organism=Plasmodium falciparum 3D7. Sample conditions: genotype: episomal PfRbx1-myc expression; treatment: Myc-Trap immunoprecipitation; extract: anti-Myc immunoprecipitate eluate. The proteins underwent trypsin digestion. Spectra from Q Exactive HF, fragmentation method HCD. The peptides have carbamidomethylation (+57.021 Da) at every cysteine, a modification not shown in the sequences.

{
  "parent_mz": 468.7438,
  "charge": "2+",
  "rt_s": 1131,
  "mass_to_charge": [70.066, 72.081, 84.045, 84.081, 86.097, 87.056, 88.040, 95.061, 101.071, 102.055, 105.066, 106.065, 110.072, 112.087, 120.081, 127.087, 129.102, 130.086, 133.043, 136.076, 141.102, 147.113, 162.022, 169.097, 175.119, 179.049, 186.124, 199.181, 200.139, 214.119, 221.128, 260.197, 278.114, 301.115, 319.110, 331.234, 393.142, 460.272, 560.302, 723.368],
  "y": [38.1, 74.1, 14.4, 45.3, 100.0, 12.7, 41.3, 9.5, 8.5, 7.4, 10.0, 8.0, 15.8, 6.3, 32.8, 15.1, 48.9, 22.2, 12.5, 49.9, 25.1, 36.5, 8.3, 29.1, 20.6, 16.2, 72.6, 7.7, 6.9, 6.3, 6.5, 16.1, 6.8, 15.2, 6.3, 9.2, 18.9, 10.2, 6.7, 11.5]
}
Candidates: {"NVYNDALK": 0.98}
Modified residues: none
Chemical formula: C41H65N11O14
Calculated monoisotopic mass: 935.4712 Da
Error: +1.9 ppm
Intensity explained: 65%
Protein match: DnaJ protein, putative (PF3D7_0823800, Q8IB72)
Peak identities:
imm V	72.081
imm K-NH3	84.081
imm L/I	86.097
a_1	87.056
imm D	88.040
y_1-H2O	129.102
y_1-NH3	130.086
imm Y	136.076
y_1	147.113
a_2	186.124
b_2	214.119
y_2	260.197
int. YN	278.114
int. NDA	301.115
y_3	331.234
int. YND	393.142
y_5	560.302
y_6	723.368